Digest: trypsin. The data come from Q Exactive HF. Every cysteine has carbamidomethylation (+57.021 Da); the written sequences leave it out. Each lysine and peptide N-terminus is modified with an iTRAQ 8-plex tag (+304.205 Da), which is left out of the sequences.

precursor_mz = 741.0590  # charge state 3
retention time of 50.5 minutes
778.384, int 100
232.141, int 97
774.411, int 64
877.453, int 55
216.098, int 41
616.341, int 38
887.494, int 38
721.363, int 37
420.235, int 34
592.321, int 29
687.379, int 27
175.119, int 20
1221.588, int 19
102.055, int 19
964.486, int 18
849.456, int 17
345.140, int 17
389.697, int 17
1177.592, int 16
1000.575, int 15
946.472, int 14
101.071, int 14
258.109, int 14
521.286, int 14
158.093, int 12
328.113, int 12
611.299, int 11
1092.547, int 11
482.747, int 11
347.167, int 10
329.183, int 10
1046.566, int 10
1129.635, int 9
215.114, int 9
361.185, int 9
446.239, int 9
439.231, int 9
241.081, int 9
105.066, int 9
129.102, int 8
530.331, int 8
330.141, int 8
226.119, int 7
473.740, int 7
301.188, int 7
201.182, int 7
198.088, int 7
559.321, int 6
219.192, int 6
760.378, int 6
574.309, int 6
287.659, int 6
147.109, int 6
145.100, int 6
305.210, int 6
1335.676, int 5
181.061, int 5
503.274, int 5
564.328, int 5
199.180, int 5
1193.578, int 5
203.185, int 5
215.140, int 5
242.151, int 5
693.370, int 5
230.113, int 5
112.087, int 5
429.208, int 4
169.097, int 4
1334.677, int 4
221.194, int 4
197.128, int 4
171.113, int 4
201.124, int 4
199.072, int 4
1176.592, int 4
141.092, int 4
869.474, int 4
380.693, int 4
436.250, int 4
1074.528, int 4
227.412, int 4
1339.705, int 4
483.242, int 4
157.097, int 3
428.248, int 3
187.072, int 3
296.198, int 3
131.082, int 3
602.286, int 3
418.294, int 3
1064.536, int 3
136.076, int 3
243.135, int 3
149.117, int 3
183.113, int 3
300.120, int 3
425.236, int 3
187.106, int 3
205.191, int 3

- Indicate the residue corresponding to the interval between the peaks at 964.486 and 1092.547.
  They sit 128.061 apart, and that matches glutamine (Q) (residue mass 128.059).

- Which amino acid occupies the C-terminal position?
  Arginine, R.

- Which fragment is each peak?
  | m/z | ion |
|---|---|
| 101.071 | immonium Q |
| 102.055 | immonium E |
| 112.087 | immonium R-NH3 |
| 129.102 | int GV-CO |
| 157.097 | int GV |
| 158.093 | y1-NH3 |
| 169.097 | int VS-H2O |
| 171.113 | int GL |
| 175.119 | y1 |
| 183.113 | int IS-H2O |
| 187.072 | int EG |
| 187.106 | int VS |
| 198.088 | int SQ-H2O |
| 201.124 | int IS |
| 215.114 | y2-NH3 |
| 215.140 | int EL-CO |
| 216.098 | int SQ |
| 230.113 | int QE-CO |
| 232.141 | y2 |
| 242.151 | int AGL |
| 243.135 | int EL |
| 258.109 | int QE |
| 305.210 | cleaved tag |
| 329.183 | int ISAG |
| 330.141 | y3-NH3 |
| 345.140 | int SQE |
| 347.167 | y3 |
| 420.235 | b1 |
| 429.208 | y4-NH3 |
| 446.239 | y4 |
| 503.274 | b2-H2O |
| 521.286 | b2 |
| 559.321 | y5 |
| 564.328 | a3 |
| 574.309 | b3-H2O |
| 592.321 | b3 |
| 616.341 | y6 |
| 687.379 | y7 |
| 693.370 | a4 |
| 721.363 | b4 |
| 760.378 | b5-H2O |
| 774.411 | y8 |
| 778.384 | b5 |
| 849.456 | a6 |
| 869.474 | y9-H2O |
| 877.453 | b6 |
| 887.494 | y9 |
| 946.472 | b7-H2O |
| 964.486 | b7 |
| 1000.575 | y10 |
| 1074.528 | b8-H2O |
| 1092.547 | b8 |
| 1129.635 | y11 |
| 1221.588 | b9 |
| 1334.677 | b10 |
| 1335.676 | b10 iso1 |

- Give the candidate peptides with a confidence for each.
  DTAEGVSQELISAGLVDGR (99%)